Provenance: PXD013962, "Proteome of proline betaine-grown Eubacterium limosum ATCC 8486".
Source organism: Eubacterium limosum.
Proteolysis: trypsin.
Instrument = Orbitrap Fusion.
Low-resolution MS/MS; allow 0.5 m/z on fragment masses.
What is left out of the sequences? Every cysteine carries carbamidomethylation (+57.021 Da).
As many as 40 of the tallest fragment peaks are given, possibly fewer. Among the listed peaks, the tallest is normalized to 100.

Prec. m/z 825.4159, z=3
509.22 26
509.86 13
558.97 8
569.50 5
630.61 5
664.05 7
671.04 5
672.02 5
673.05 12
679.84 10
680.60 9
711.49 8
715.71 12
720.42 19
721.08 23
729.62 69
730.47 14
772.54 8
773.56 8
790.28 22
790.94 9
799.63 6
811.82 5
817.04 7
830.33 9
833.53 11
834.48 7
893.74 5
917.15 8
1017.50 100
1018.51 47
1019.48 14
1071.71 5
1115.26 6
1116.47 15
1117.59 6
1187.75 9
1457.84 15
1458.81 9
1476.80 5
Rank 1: TKSLAELSDGATIAVPNDTTNEAR
Chance of being right: 90%
Alternative assignments: none found
Modifications: none; Elemental formula: C102H172N30O41; Bond coverage: 5 of 23; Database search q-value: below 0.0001; Observed mass: 2473.226 Da; Stretches of unproven order: T1-E6, L7-S8, D9-A14, P16-E22, A23-R24
Peak assignments:
- y9, 1017.50
- y9++, 509.22
- y10, 1116.47
- y10++, 558.97
- b6, 630.61
- b8, 830.33
- b14++, 679.84
- b15, 1457.84
- b15++, 729.62
- b22++, 1115.26
- b14-H2O++, 671.04
- b15-H2O++, 720.42
- y9 isotope, 1018.51
- y10 isotope, 1117.59
- b15 isotope, 1458.81